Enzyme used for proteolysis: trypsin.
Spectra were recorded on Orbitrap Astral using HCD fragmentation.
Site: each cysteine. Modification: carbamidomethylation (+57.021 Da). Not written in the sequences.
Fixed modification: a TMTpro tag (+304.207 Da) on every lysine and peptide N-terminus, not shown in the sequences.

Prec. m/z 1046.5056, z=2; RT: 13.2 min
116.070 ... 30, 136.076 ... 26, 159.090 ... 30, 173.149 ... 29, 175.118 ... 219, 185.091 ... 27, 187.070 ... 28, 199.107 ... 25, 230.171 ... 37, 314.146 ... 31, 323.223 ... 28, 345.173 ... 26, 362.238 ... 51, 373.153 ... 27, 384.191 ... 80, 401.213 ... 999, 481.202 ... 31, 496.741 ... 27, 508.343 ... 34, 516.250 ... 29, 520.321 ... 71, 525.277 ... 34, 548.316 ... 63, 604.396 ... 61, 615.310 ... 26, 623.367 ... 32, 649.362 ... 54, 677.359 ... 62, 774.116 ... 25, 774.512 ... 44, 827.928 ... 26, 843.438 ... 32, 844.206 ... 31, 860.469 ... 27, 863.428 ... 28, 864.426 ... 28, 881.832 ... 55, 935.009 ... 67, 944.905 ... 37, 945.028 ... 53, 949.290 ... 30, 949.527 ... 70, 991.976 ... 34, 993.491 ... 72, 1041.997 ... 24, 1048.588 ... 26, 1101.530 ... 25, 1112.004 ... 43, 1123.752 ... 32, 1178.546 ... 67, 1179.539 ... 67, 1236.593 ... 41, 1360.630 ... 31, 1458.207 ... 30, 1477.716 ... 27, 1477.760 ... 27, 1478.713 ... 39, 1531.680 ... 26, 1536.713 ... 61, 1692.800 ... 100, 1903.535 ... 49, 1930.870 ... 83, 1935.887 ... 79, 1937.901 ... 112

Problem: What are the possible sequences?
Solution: GWEWEGEWIVDPER (0.99)

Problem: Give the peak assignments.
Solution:
ion	m/z
y3	401.213
y1	175.118
y3-17	384.191
a2	520.321
b7+i	1179.539
b7	1178.546
b2	548.316
b3	677.359
a3	649.362
b1	362.238
b9+i	1478.713
immonium W	159.090
y4	516.250
b4+i	864.426
b4	863.428
internal EG	187.070
b9	1477.716
internal WEG	373.153
y5	615.310

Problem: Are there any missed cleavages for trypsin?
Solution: No missed sites.

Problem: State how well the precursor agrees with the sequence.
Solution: The m/z calculates to 1046.5084, so the error is -2.7 ppm.

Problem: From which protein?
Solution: Myoferlin (MYOF, Q9NZM1), residues 904 to 917.